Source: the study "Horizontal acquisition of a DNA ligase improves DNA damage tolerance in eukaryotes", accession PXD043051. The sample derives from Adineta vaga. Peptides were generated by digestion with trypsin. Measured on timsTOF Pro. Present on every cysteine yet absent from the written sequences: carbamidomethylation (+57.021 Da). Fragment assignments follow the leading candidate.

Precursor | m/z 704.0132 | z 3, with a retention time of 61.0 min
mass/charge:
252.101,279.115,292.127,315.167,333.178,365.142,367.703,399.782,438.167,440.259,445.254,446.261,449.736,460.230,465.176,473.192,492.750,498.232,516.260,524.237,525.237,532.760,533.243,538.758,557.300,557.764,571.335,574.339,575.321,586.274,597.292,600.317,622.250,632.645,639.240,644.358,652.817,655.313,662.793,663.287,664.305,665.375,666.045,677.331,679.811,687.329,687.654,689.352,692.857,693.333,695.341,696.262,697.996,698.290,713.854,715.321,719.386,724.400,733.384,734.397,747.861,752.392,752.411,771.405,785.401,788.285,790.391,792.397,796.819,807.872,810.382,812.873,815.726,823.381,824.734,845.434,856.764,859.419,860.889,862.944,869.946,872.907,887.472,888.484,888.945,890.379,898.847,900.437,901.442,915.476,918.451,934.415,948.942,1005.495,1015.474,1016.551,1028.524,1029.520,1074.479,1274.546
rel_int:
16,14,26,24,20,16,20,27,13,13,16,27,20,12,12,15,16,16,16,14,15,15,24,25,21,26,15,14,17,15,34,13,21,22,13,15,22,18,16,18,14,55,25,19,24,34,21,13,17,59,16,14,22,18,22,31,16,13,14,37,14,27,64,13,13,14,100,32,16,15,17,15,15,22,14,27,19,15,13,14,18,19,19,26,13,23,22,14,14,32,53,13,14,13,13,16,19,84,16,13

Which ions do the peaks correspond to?
  333.178 y_3 +EGK
  446.261 y_4 +I
  689.352 y_6 +DQ
  790.391 y_7 +T
  918.451 y_8 +Q
  679.811 y_11 2+ +YNY
  665.375 b_5
  752.411 b_6 +S
  915.476 b_7 +Y
  1029.520 b_8 +N
  315.167 y_3-H2O
  557.300 y_5-NH3
  900.437 y_8-H2O
  901.442 y_8-NH3
  734.397 b_6-H2O
  367.703 b_6-H2O 2+
  697.996 precursor-H2O 3+

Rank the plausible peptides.
* RFTFLSYNYQTDQIEGK | 99%

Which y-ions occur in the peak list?
y3, y4, y6, y7, y8 and y11.